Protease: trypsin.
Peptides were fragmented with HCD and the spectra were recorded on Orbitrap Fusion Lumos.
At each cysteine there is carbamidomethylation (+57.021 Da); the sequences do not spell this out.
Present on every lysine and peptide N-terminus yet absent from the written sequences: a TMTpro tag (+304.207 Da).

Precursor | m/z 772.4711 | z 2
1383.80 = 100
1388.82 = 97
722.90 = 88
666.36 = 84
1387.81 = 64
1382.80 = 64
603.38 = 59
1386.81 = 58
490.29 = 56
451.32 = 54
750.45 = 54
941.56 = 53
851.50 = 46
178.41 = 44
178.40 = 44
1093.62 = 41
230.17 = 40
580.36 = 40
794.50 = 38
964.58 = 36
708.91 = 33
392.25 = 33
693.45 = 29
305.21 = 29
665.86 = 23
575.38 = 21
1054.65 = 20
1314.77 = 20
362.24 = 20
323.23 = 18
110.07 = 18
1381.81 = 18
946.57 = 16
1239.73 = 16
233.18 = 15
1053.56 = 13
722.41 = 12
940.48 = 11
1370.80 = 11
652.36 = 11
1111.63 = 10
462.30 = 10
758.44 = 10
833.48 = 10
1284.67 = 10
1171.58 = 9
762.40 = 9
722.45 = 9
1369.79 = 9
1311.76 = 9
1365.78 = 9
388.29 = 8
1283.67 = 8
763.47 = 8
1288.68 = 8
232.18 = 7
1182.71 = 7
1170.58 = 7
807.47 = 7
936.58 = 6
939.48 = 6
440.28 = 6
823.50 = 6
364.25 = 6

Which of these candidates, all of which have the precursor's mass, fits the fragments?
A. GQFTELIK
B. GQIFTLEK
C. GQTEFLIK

B. Matched fragment ions of the b and y series: 6 for A, 14 for B and 6 for C.

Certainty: confident
What each peak is: y1 (451.32) | y2 (580.36) | y3 (693.45) | y4 (794.50) | y5 (941.56) | y6 (1054.65) | y7 (1182.71) | b1 (362.24) | b2 (490.29) | b3 (603.38) | b4 (750.45) | b5 (851.50) | b6 (964.58) | b7 (1093.62) | b5-H2O (833.48) | b6-H2O (946.57) | a2 (462.30) | a3 (575.38) | a4 (722.45) | a5 (823.50) | a6 (936.58) | precursor-H2O^2 (763.47) | cleaved tag (305.21)